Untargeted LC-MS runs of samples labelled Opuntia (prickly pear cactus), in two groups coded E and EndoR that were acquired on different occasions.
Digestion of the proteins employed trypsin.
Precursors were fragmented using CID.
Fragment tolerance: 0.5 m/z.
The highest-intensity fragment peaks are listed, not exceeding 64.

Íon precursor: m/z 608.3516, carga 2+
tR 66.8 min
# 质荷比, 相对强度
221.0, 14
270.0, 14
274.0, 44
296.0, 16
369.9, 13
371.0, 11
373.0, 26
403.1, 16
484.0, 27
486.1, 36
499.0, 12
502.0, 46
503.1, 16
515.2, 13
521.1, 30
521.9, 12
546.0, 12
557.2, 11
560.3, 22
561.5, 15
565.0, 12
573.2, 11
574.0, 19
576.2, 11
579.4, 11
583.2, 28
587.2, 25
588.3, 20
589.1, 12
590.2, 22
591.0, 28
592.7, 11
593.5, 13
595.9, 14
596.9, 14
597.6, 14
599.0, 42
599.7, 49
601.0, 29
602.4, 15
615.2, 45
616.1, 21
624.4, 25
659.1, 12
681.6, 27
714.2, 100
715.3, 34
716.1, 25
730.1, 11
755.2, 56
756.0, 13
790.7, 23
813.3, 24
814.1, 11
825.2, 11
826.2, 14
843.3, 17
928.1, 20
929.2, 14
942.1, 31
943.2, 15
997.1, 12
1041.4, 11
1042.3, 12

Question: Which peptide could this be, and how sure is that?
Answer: SSLDVVELVVR [very strong, 99%]

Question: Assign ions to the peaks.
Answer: 270.0 b3-H2O, 274.0 y2, 373.0 y3, 403.1 b4, 484.0 b5-H2O, 486.1 y4, 502.0 b5, 503.1 b5 isotope, 521.1 y9 2+, 599.0 precursor-H2O 2+, 601.0 b6, 615.2 y5, 616.1 y5 isotope, 714.2 y6, 715.3 y6 isotope, 730.1 b7, 813.3 y7, 814.1 y7 isotope, 825.2 b8-H2O, 843.3 b8, 1041.4 y9 or b10

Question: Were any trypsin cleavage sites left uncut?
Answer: None present.